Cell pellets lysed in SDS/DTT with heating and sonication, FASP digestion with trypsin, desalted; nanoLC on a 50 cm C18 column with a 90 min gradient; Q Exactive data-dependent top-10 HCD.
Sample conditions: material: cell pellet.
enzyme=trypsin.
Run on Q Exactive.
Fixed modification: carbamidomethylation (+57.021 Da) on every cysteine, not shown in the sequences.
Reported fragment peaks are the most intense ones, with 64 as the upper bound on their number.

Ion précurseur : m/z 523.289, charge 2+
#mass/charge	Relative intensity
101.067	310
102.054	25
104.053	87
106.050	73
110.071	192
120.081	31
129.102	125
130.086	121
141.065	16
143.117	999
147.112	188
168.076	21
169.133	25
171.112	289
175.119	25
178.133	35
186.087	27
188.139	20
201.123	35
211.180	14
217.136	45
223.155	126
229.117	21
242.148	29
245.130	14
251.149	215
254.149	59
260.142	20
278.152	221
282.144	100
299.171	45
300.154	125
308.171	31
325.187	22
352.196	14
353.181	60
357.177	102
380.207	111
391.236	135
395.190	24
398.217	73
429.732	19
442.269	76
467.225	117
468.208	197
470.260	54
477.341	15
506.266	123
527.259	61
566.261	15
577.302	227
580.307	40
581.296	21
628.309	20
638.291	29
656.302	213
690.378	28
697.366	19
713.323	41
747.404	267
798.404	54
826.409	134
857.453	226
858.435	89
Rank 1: GLQGLADLMK, probability 99%
Modifications: none
Formula: C45H80N12O14S
Bonds covered: 8 of 9
Order not fixed by the main ion series: G1-L2
Peak annotations:
mz,ion
147.112,y1
278.152,y2
391.236,y3
506.266,y4
577.302,y5
690.378,y6
747.404,y7
171.112,b2
299.171,b3
129.102,y1-H2O
130.086,y1-NH3
260.142,y2-H2O
857.453,y8-H2O
858.435,y8-NH3
282.144,b3-NH3
143.117,a2
186.087,int(QG)
201.123,int(DL-CO)
217.136,int(LM-CO)
229.117,int(DL)
242.148,int(LQ)
245.130,int(LM)
300.154,int(LAD)
357.177,int(GLAD)
104.053,imm(M)
Apparently also in the isolation window: HLFEELGIS [z=2] - y1 106.050, b2 251.149, b3 398.217, b4 527.259, b5 656.302, b7 826.409